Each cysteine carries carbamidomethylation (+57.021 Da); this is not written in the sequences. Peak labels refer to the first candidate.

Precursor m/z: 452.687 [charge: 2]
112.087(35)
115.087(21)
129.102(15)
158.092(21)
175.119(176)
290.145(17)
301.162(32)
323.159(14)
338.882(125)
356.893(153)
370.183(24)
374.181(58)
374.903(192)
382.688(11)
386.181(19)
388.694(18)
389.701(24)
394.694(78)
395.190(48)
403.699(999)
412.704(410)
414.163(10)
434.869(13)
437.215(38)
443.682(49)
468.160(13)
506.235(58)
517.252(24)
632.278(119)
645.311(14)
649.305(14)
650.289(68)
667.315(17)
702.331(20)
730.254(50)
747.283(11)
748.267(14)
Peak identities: 175.12 is y1+; 290.15 is y2+; 437.22 is y3+; 301.16 is b3+; 468.16 is b4+; 730.25 is b6+; 158.09 is y1-NH3+; 506.24 is y4-H3PO4+; 370.18 is b4-H3PO4+; 517.25 is b5-H3PO4+; 632.28 is b6-H3PO4+; 403.70 is p-H3PO4++; 443.68 is p-H2O++; 112.09 is immonium R-NH3
Sequence: SGRS[Phospho]FDR
Probability: 0.98
Mods: phosphorylation on S4; Bonds covered: 4 of 6; Order taken from the database: S1-R3

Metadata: Species listed for the study: Saccharomyces cerevisiae and Homo sapiens. Sample conditions: extract: phosphopeptides (Fe(III)-IMAC enrichment). Measured on Orbitrap Fusion Lumos.